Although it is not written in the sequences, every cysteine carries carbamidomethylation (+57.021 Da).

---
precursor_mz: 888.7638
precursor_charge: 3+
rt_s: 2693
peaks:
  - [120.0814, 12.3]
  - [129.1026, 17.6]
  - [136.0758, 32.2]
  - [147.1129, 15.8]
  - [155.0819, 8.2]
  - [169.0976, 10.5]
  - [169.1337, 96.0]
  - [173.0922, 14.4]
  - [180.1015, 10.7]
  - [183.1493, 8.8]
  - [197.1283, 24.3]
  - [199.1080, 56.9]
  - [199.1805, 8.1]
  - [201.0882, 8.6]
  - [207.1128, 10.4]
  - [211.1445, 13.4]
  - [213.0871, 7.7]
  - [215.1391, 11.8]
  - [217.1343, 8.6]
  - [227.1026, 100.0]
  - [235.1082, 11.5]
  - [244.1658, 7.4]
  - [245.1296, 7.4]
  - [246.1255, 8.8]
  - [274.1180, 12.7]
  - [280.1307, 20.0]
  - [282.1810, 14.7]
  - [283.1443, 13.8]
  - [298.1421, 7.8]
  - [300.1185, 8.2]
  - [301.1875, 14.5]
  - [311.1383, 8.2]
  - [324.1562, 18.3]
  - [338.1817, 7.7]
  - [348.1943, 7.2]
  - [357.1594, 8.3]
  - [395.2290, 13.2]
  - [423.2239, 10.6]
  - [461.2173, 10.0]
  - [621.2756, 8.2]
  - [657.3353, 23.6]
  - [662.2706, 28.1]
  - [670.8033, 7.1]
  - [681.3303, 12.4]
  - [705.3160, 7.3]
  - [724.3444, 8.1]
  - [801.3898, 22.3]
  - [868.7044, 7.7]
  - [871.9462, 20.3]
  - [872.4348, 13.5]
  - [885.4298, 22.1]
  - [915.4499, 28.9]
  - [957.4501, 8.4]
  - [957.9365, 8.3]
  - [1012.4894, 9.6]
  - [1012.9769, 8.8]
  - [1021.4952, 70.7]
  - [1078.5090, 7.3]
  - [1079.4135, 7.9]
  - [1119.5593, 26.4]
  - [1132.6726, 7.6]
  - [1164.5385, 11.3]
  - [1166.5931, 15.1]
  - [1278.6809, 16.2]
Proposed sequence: none found
Neutral mass: 2663.270 Da

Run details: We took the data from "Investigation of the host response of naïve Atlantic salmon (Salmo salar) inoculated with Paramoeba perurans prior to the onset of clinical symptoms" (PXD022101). The sample was obtained from Salmo salar. Sample conditions: material: blood serum. enzyme=trypsin. Acquired on Q Exactive with HCD.